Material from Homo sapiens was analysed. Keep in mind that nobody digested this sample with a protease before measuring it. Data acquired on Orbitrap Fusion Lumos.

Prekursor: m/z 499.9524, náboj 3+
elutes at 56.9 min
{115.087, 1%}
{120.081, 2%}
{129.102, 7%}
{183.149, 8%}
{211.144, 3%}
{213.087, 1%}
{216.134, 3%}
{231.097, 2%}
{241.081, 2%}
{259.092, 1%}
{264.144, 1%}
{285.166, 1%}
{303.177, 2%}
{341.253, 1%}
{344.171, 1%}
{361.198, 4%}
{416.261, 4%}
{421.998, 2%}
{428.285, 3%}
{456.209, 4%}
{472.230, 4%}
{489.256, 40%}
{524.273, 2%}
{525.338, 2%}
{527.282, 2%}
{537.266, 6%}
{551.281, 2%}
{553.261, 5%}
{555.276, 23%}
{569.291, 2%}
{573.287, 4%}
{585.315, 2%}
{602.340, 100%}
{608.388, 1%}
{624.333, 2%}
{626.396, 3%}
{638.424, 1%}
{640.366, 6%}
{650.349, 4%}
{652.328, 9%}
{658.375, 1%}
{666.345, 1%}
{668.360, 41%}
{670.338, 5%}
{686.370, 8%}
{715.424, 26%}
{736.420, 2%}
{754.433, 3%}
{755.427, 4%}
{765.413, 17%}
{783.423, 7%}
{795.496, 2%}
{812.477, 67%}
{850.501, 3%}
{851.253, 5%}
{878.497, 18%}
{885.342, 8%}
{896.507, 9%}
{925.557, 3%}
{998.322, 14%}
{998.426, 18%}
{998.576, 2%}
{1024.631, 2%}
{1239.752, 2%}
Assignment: EESKVLPIIQRW
Est. probability: 99%
Modified residues: none
Molecular formula: C69H112N18O19
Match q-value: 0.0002
Order not fixed by the main ion series: S3-K4, R11-W12
What each peak is:
361.198,y2
489.256,y3
602.340,y4
715.424,y5
812.477,y6
925.557,y7
1024.631,y8
1239.752,y10
259.092,b2
573.287,b5
686.370,b6
783.423,b7
896.507,b8
344.171,y2-NH3
472.230,y3-NH3
585.315,y4-NH3
241.081,b2-H2O
456.209,b4-H2O
555.276,b5-H2O
668.360,b6-H2O
765.413,b7-H2O
878.497,b8-H2O
231.097,a2
658.375,a6
755.427,a7
183.149,internal LP-CO
211.144,internal LP
216.134,internal SK
285.166,internal QR
341.253,internal KVL
428.285,internal SKVL
608.388,internal PIIQR